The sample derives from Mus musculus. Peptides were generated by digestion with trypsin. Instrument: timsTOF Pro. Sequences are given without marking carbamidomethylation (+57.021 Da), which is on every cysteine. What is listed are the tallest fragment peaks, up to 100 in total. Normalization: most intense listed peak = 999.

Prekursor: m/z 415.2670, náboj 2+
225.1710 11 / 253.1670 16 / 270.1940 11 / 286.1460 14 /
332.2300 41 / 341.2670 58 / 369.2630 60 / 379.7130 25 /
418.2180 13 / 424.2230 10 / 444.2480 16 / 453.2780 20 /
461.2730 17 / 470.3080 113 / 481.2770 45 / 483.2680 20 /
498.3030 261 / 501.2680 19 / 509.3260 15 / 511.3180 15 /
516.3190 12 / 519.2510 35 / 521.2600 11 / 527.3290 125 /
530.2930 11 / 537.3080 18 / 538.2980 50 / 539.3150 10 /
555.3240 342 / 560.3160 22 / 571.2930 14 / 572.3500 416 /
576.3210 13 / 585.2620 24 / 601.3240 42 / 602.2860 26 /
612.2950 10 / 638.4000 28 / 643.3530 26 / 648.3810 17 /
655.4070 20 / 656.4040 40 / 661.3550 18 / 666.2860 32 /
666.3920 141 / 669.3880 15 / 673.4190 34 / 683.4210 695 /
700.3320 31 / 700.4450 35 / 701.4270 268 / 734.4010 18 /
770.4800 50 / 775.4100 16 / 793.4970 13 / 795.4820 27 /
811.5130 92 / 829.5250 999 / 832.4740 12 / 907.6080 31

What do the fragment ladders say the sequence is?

The precursor appears at m/z 415.2670 with charge 2+; its neutral mass is 828.519 Da.

y-ion series, C-terminus onward, starting at 19.018 (water plus a proton):
y(n) 332.2300: +313.2122 = a gap that this step does not resolve
y(n) 461.2730: +129.0430 = E
y(n) 673.4190: +212.1460 = a gap, perhaps L/I + V
End of the y ladder to MH+: 156.11 = R

b ions, from the N-terminus, starting at a proton (1.007):
b2 270.1940: +269.1867 = a gap, perhaps L/I + R
b3 369.2630: +99.0690 = V
b4 498.3030: +129.0400 = E
b5 555.3240: +57.0210 = G
b6 683.4210: +128.0970 = K
Gap between the last b ion and the whole peptide (MH+, less water): 128.10 = K

Given the precursor mass, the b ion at 270.1940 and the y ion at 673.4190 break bonds that are 113.08 apart: L/I

The peptide assignment is RLVEGKK, for which the calculated mass is 828.518 Da. The ladders do not distinguish L from I.

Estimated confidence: very strong
Matched peaks:
  829.5250 p
  683.4210 b6
  555.3240 b5
  498.3030 b4
  666.3920 b6-NH3
  527.3290 a5
  470.3080 a4
  369.2630 b3
  341.2670 a3
  538.2980 b5-NH3
  481.2770 b4-NH3
  332.2300 y3
  656.4040 y6-NH3
  673.4190 y6
  655.4070 y6-H2O
  537.3080 b5-H2O
  461.2730 y4
  253.1670 b2-NH3
  444.2480 y4-NH3
  270.1940 b2